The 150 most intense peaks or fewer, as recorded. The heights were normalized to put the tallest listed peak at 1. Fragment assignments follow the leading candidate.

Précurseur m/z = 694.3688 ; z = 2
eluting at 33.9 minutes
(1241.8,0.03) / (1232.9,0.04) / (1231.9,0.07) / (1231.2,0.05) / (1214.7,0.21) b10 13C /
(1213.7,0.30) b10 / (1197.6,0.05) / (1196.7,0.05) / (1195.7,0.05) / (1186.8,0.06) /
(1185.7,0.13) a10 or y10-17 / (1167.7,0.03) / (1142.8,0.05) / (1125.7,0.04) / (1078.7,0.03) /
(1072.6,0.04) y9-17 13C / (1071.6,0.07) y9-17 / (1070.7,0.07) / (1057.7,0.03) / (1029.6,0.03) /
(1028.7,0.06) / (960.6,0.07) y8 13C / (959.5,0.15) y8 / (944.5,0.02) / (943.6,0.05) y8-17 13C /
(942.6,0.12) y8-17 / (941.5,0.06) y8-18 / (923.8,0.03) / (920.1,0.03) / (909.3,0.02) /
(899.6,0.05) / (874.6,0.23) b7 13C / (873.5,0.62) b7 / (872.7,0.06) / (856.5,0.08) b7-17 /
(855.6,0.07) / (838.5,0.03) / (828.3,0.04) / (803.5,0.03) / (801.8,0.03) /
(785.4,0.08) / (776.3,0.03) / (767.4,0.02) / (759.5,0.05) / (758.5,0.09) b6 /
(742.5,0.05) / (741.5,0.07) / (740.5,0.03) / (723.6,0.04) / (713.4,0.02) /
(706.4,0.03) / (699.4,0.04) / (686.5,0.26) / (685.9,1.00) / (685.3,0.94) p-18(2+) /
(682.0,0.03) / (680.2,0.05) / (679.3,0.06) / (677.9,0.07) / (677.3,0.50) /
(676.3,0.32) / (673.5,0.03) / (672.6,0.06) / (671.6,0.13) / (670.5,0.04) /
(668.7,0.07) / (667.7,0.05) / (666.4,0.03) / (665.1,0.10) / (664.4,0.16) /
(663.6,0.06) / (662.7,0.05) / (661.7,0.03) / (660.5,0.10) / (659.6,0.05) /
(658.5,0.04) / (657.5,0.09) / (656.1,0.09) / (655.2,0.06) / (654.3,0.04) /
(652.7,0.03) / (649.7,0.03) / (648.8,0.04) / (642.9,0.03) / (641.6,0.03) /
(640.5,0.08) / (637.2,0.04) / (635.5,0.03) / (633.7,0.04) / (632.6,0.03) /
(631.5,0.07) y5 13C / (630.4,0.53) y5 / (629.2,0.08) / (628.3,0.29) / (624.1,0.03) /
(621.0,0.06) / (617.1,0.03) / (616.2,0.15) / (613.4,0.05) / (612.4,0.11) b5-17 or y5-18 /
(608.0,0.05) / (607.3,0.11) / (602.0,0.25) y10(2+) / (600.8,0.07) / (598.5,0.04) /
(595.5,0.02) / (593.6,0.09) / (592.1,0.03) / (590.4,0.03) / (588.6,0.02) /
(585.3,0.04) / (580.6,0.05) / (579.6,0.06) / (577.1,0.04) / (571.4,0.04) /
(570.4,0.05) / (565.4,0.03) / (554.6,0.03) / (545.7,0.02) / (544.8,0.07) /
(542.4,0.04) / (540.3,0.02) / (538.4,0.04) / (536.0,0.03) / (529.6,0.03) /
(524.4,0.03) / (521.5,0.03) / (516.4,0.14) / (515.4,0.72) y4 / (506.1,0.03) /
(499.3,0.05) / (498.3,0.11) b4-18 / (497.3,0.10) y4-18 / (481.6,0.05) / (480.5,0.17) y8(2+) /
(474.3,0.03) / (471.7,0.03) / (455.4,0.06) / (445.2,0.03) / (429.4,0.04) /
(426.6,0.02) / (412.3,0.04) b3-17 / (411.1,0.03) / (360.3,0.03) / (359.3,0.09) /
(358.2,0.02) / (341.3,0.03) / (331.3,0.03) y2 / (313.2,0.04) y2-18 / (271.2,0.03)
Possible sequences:
1) (cam)-KNESLEDALRR (confidence 0.75)
2) K(cam)NESLEDALRR (confidence 0.15)
Protein match: Small ribosomal subunit protein bS21 (rpsU, A6QHB8); Protein positions: 8-18

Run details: Organism of origin: Staphylococcus aureus subsp. aureus str. Newman. The protease used was trypsin. Which fragmentation method? CID. Fragment tolerance: 0.5 m/z.